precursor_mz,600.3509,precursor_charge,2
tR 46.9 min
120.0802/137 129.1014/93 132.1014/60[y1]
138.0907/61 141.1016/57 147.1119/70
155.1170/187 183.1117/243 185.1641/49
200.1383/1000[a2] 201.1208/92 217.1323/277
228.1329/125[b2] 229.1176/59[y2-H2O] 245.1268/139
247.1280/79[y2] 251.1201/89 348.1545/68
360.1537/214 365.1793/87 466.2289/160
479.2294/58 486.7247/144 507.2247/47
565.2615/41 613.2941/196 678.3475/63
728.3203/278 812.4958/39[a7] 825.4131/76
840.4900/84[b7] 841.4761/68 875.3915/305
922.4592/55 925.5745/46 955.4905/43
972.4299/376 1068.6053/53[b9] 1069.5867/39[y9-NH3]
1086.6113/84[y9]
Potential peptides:
1) INEIRTLIDL [0.99]
Formula: C53H94N14O17
Precursor mass error: -4.1 ppm
Intensity explained: 30%
Cleavages seen: 5 of 9
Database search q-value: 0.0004
Taxon: Homo sapiens
Order not fixed by the main ion series: E3-L7

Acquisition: Organism of origin: Homo sapiens. Conditions of this sample: strain: A549; material: cell lysate immunoprecipitate; extract: anti-FLAG immunoprecipitation. Digest: trypsin. Which instrument and fragmentation? Orbitrap Exploris 480 and HCD.